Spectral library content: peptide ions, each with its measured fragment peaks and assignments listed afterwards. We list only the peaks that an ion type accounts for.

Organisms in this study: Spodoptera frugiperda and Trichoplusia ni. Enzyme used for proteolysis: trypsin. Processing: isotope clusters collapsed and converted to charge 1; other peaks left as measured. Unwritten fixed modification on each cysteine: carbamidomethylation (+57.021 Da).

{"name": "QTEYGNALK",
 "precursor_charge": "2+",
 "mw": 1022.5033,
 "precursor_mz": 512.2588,
 "peak_mz": [129.102, 130.086, 136.076, 147.113, 212.103, 213.087, 243.109, 260.197, 331.234, 335.134, 502.299, 665.362, 675.270, 776.396, 794.407],
 "RelativeIntensity": [9999, 5002, 9844, 6588, 2016, 1611, 2975, 2652, 1367, 1179, 4378, 3042, 3178, 1671, 1464],
 "ann": ["y1-H2O", "y1-NH3", "imm. Y", "y1", "b2-H2O", "b2-NH3", "internal-GNA", "y2", "y3", "internal-YGN", "y5", "y6", "b6-H2O", "y7-H2O", "y7"]}
Confidence: confident

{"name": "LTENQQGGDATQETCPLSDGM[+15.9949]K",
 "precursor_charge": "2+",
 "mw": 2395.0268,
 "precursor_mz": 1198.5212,
 "peak_mz": [147.113, 187.144, 197.129, 215.139, 243.109, 287.172, 326.172, 345.141, 351.169, 371.168, 402.200, 413.202, 458.224, 466.199, 489.231, 553.227, 569.259, 586.284, 697.315, 699.367, 745.356, 763.365, 859.398, 923.397, 960.442, 1024.441, 1089.490, 1153.488, 1264.523, 1318.592, 1382.592, 1453.626, 1561.678, 1618.699, 1682.704],
 "RelativeIntensity": [1196, 1080, 1627, 1686, 2629, 2741, 1835, 1063, 5009, 1439, 1656, 1544, 1897, 2300, 4582, 5375, 2025, 2333, 1416, 9262, 1129, 9999, 2910, 2832, 2834, 2502, 2029, 1964, 1190, 2070, 1189, 1091, 996, 3073, 1902],
 "ann": ["y1", "a2", "b2-H2O", "b2", "internal-NQ", "y3-CH4SO", "b3-H2O", "internal-TEN", "y3", "internal-NQQ", "y4-CH4SO", "internal-PLSD", "b4", "y4", "y5-CH4SO", "y5", "b5-NH3", "b5", "b6-NH3", "y7-CH4SO", "y7-H2O", "y7", "y8-CH4SO", "y8", "y9-CH4SO", "y9", "y10-CH4SO", "y10", "y11-NH3", "y12-CH4SO", "y12", "y13", "y15-CH4SO", "y16-CH4SO", "y16"]}
Confidence: confident

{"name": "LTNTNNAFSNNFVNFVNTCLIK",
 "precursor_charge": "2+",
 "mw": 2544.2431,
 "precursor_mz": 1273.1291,
 "peak_mz": [120.081, 129.102, 130.086, 147.113, 198.088, 215.139, 216.098, 229.093, 260.197, 300.130, 361.187, 373.281, 489.210, 533.312, 634.359, 641.292, 712.328, 729.350, 731.371, 748.404, 847.471, 994.539, 1108.581, 1207.651, 1468.768, 1652.797, 1669.842, 1816.917],
 "RelativeIntensity": [2851, 2178, 1295, 2966, 1598, 1842, 5278, 1266, 2339, 1883, 1972, 1455, 1551, 3776, 4321, 1854, 3200, 1262, 1306, 9999, 4209, 4533, 8803, 3989, 1384, 1239, 4016, 1372],
 "ann": ["imm. F", "y1-H2O", "y1-NH3", "y1", "internal-TN-H2O", "b2", "internal-TN", "internal-NN", "y2", "internal-NNA", "internal-NFV", "y3", "internal-NTCL", "y4", "y5", "b6-NH3", "b7-NH3", "b7", "y6-NH3", "y6", "y7", "y8", "y9", "y10", "y12", "y14-NH3", "y14", "y15"]}
Confidence: confident

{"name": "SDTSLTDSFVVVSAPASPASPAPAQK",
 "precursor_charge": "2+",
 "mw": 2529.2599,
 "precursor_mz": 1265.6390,
 "peak_mz": [120.081, 169.097, 286.103, 297.156, 304.114, 373.136, 424.221, 443.262, 449.201, 465.246, 486.220, 504.234, 511.252, 587.269, 605.280, 611.351, 698.384, 702.293, 866.474, 936.404, 953.499, 1035.465, 1053.478, 1121.595, 1134.532, 1192.637, 1279.667, 1378.735, 1477.801, 1576.868],
 "RelativeIntensity": [884, 619, 706, 1251, 792, 1003, 1063, 7319, 589, 726, 1528, 1163, 786, 1005, 751, 6865, 2705, 671, 5815, 796, 2114, 1269, 1229, 9999, 703, 2428, 4460, 3127, 2027, 792],
 "ann": ["imm. F", "internal-AP", "b3-H2O", "internal-PAQ", "b3", "b4-H2O", "internal-PASPA", "y4", "internal-DSFV", "internal-PAPAQ", "b5-H2O", "b5", "internal-PASPAS", "b6-H2O", "b6", "y6", "y7", "b7-H2O", "y9", "b9-H2O", "y10", "b10-H2O", "b10", "y12", "b11-H2O", "y13", "y14", "y15", "y16", "y17"]}
Confidence: confident

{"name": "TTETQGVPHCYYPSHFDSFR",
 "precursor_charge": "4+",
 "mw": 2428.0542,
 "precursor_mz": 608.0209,
 "peak_mz": [110.072, 120.081, 129.102, 136.076, 157.097, 175.108, 175.120, 185.092, 203.103, 230.113, 235.121, 287.135, 409.221, 524.245, 671.314, 721.274, 808.373, 992.458, 1155.522, 1318.584, 1478.616, 1615.678, 1712.725],
 "RelativeIntensity": [8373, 3536, 4563, 5028, 3488, 4734, 2644, 5005, 4988, 2018, 6200, 1686, 4001, 2207, 4458, 1718, 2466, 9999, 1898, 2008, 2394, 2390, 7598],
 "ann": ["imm. H", "imm. F", "internal-GV-CO", "imm. Y", "internal-GV", "a2", "y1", "b2-H2O", "b2", "internal-TQ", "internal-PH", "internal-TQG", "y3", "y4", "y5", "internal-PHCYY", "y6", "y8", "y9", "y10", "y11", "y12", "y13"]}
Confidence: confident

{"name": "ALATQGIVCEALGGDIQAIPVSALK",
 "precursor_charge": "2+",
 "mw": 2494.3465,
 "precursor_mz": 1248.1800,
 "peak_mz": [129.102, 147.113, 157.133, 169.133, 185.128, 197.128, 230.113, 242.150, 256.165, 260.197, 284.162, 299.172, 313.187, 331.234, 339.202, 355.197, 358.172, 361.117, 418.266, 468.283, 524.285, 614.387, 637.367, 727.473, 798.511, 926.573, 1039.653, 1211.711, 1268.721, 1381.812, 1840.973],
 "RelativeIntensity": [511, 428, 446, 370, 801, 381, 429, 352, 487, 392, 412, 318, 413, 450, 322, 1421, 402, 445, 1484, 1014, 743, 9999, 752, 875, 549, 318, 507, 406, 1236, 460, 439],
 "ann": ["y1-H2O", "y1", "a2", "internal-PV-CO", "b2", "internal-PV", "internal-TQ", "internal-IQ", "b3", "y2", "internal-PVS", "internal-QGI", "internal-IQA", "y3", "b4-H2O", "internal-PVSA", "internal-ATQG", "internal-CEA", "y4", "internal-PVSAL", "b6-H2O", "y6", "b7-H2O", "y7", "y8", "y9", "y10", "y12", "y13", "y14", "y18"]}
Confidence: confident